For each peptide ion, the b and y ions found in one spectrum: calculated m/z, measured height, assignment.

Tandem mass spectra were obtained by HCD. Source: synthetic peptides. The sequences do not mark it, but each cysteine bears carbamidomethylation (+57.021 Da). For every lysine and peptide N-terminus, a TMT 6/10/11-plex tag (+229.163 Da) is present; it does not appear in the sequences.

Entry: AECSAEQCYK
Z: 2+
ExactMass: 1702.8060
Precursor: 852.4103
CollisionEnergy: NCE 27
productMz: [301.21, 376.28, 430.25, 539.34, 590.28, 677.31, 699.37, 748.35, 827.43, 877.39, 956.47, 1027.51, 1114.54, 1165.48, 1274.57, 1328.54, 1403.61]
rel_int: [60, 93, 92, 58, 37, 31, 69, 48, 91, 100, 49, 32, 45, 41, 90, 40, 70]
ion: ["b(1)", "y(1)", "b(2)", "y(2)", "b(3)", "b(4)", "y(3)", "b(5)", "y(4)", "b(6)", "y(5)", "y(6)", "y(7)", "b(8)", "y(8)", "b(9)", "y(9)"]

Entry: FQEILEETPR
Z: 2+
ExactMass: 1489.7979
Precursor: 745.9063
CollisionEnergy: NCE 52
productMz: [175.12, 272.17, 373.22, 377.24, 502.26, 505.30, 631.30, 634.34, 744.39, 747.42, 857.47, 860.51, 989.55]
rel_int: [66, 48, 12, 63, 8, 56, 2, 100, 2, 25, 2, 6, 2]
ion: ["y(1)", "y(2)", "y(3)", "b(1)", "y(4)", "b(2)", "y(5)", "b(3)", "y(6)", "b(4)", "y(7)", "b(5)", "b(6)"]

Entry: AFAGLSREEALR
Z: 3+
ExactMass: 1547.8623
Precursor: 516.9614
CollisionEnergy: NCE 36
productMz: [175.12, 288.20, 301.21, 359.24, 387.22, 430.73, 448.28, 466.78, 487.27, 488.28, 515.79, 519.31, 531.30, 551.30, 576.33, 595.82, 617.33, 624.84, 631.34, 687.88, 689.42, 776.45, 1190.64, 1261.67]
rel_int: [76, 6, 18, 27, 4, 3, 26, 14, 2, 24, 7, 26, 10, 9, 100, 81, 60, 26, 76, 41, 24, 7, 5, 2]
ion: ["y(1)", "y(2)", "b(1)", "y(3)", "y(6)(2+)", "y(7)(2+)", "b(2)", "b(7)(2+)", "y(8)(2+)", "y(4)", "y(9)(2+)", "b(3)", "b(8)(2+)", "y(10)(2+)", "b(4)", "b(9)(2+)", "y(5)", "y(11)(2+)", "b(10)(2+)", "b(11)(2+)", "b(5)", "b(6)", "b(9)", "b(10)"]

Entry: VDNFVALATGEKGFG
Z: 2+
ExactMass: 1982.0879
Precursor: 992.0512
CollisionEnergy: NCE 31
productMz: [329.24, 444.27, 558.31, 637.39, 705.38, 804.45, 823.45, 852.49, 875.48, 881.00, 924.50, 954.54, 988.57, 995.54, 1059.60, 1108.62, 1179.66, 1278.73, 1539.84]
rel_int: [40, 100, 40, 60, 60, 80, 40, 60, 60, 40, 60, 60, 60, 80, 40, 40, 60, 20, 40]
ion: ["b(1)", "b(2)", "b(3)", "y(4)", "b(4)", "b(5)", "y(6)", "b(12)(2+)", "b(6)", "b(13)(2+)", "y(7)", "b(14)(2+)", "b(7)", "y(8)", "b(8)", "y(9)", "y(10)", "y(11)", "y(13)"]

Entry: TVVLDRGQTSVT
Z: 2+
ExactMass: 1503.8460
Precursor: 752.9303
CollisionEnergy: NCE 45
productMz: [120.07, 219.13, 331.22, 430.29, 457.29, 485.80, 529.35, 549.83, 600.35, 642.44, 643.87, 748.39, 757.47, 970.59, 976.51, 1075.57, 1174.64]
rel_int: [6, 5, 78, 84, 7, 2, 100, 2, 4, 33, 4, 25, 49, 5, 4, 4, 4]
ion: ["y(1)", "y(2)", "b(1)", "b(2)", "b(6)(2+)", "b(7)(2+)", "b(3)", "b(8)(2+)", "b(9)(2+)", "b(4)", "b(10)(2+)", "y(7)", "b(5)", "b(7)", "y(9)", "y(10)", "y(11)"]

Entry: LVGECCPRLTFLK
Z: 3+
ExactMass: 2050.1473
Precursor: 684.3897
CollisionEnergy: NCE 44
productMz: [343.25, 376.28, 442.32, 489.36, 499.34, 552.36, 601.30, 628.39, 636.43, 708.37, 712.39, 737.48, 781.90, 788.42, 805.42, 838.45, 850.56, 854.96, 1045.50, 1552.82]
rel_int: [100, 78, 41, 43, 28, 14, 10, 50, 33, 3, 13, 36, 4, 21, 12, 2, 18, 13, 3, 3]
ion: ["b(1)", "y(1)", "b(2)", "y(2)", "b(3)", "y(7)(2+)", "b(8)(2+)", "b(4)", "y(3)", "b(10)(2+)", "y(9)(2+)", "y(4)", "b(11)(2+)", "b(5)", "y(11)(2+)", "b(12)(2+)", "y(5)", "y(12)(2+)", "b(7)", "y(10)"]

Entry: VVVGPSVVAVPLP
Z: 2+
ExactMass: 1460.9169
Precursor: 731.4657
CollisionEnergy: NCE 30
productMz: [116.07, 229.15, 326.21, 329.24, 425.28, 428.31, 527.38, 584.40, 768.48, 867.55, 966.62, 1037.66, 1136.72]
rel_int: [18, 4, 62, 3, 96, 13, 17, 13, 11, 45, 18, 60, 100]
ion: ["y(1)", "y(2)", "y(3)", "b(1)", "y(4)", "b(2)", "b(3)", "b(4)", "b(6)", "b(7)", "b(8)", "b(9)", "b(10)"]

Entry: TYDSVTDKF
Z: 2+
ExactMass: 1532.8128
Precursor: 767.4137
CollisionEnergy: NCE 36
productMz: [166.09, 331.22, 494.28, 523.34, 609.31, 638.37, 684.87, 696.34, 739.42, 795.41, 838.49, 896.46, 925.52, 1011.48, 1040.55, 1203.61]
rel_int: [2, 30, 15, 100, 97, 17, 14, 44, 34, 28, 12, 13, 51, 73, 14, 19]
ion: ["y(1)", "b(1)", "b(2)", "y(2)", "b(3)", "y(3)", "b(8)(2+)", "b(4)", "y(4)", "b(5)", "y(5)", "b(6)", "y(6)", "b(7)", "y(7)", "y(8)"]

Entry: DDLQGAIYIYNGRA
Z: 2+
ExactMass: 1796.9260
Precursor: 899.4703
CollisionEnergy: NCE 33
productMz: [303.18, 345.20, 417.22, 460.22, 573.31, 580.28, 701.37, 758.39, 829.43, 854.95, 856.43, 942.51, 1097.57, 1105.57, 1218.66, 1225.63, 1338.72, 1453.74]
rel_int: [30, 49, 9, 100, 27, 14, 29, 22, 49, 18, 14, 40, 27, 30, 17, 23, 42, 15]
ion: ["y(3)", "b(1)", "y(4)", "b(2)", "b(3)", "y(5)", "b(4)", "b(5)", "b(6)", "b(13)(2+)", "y(7)", "b(7)", "y(10)", "b(8)", "b(9)", "y(11)", "y(12)", "y(13)"]

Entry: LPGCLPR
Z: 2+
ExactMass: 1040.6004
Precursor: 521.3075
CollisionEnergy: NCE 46
productMz: [175.12, 272.17, 343.25, 350.18, 385.26, 440.31, 497.33, 545.29, 602.31, 657.36, 699.36, 770.44]
rel_int: [39, 42, 100, 1, 8, 4, 39, 5, 13, 37, 74, 3]
ion: ["y(1)", "y(2)", "b(1)", "y(6)(2+)", "y(3)", "b(2)", "b(3)", "y(4)", "y(5)", "b(4)", "y(6)", "b(5)"]

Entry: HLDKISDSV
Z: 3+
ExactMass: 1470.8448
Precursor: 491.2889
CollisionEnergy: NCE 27
productMz: [118.09, 184.12, 205.12, 240.66, 298.17, 320.15, 367.23, 407.18, 476.80, 480.31, 520.26, 533.34, 553.32, 576.86, 595.34, 634.37, 677.89, 877.52, 992.55]
rel_int: [16, 2, 40, 2, 13, 4, 14, 4, 48, 2, 2, 76, 1, 30, 5, 100, 53, 2, 2]
ion: ["y(1)", "b(1)(2+)", "y(2)", "b(2)(2+)", "b(3)(2+)", "y(3)", "b(1)", "y(4)", "b(4)(2+)", "b(2)", "y(5)", "b(5)(2+)", "y(8)(2+)", "b(6)(2+)", "b(3)", "b(7)(2+)", "b(8)(2+)", "y(6)", "y(7)"]

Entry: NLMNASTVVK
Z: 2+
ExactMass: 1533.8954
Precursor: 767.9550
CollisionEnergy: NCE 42
productMz: [344.21, 376.28, 457.30, 475.34, 574.41, 588.34, 675.46, 702.38, 762.49, 773.42, 833.53, 860.45, 947.57, 961.50, 1060.57, 1078.61, 1159.63, 1191.70]
rel_int: [100, 55, 45, 27, 9, 22, 4, 25, 7, 12, 4, 10, 2, 5, 2, 2, 1, 1]
ion: ["b(1)", "y(1)", "b(2)", "y(2)", "y(3)", "b(3)", "y(4)", "b(4)", "y(5)", "b(5)", "y(6)", "b(6)", "y(7)", "b(7)", "b(8)", "y(8)", "b(9)", "y(9)"]

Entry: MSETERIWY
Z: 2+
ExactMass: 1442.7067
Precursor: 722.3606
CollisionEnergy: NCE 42
productMz: [182.08, 361.21, 368.16, 448.24, 482.24, 538.78, 577.29, 631.82, 637.35, 678.33, 766.39, 807.38, 867.44, 996.48, 1076.56, 1083.51]
rel_int: [6, 54, 10, 38, 67, 6, 100, 5, 38, 71, 8, 78, 35, 9, 5, 32]
ion: ["y(1)", "b(1)", "y(2)", "b(2)", "b(6)(2+)", "b(7)(2+)", "b(3)", "b(8)(2+)", "y(4)", "b(4)", "y(5)", "b(5)", "y(6)", "y(7)", "b(7)", "y(8)"]

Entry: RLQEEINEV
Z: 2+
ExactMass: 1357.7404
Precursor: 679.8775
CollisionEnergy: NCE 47
productMz: [118.09, 378.73, 386.27, 443.25, 499.36, 499.80, 556.82, 627.41, 756.46, 885.50, 998.58, 1112.63]
rel_int: [13, 50, 25, 100, 20, 8, 12, 10, 28, 39, 3, 6]
ion: ["y(1)", "b(4)(2+)", "b(1)", "b(5)(2+)", "b(2)", "b(6)(2+)", "b(7)(2+)", "b(3)", "b(4)", "b(5)", "b(6)", "b(7)"]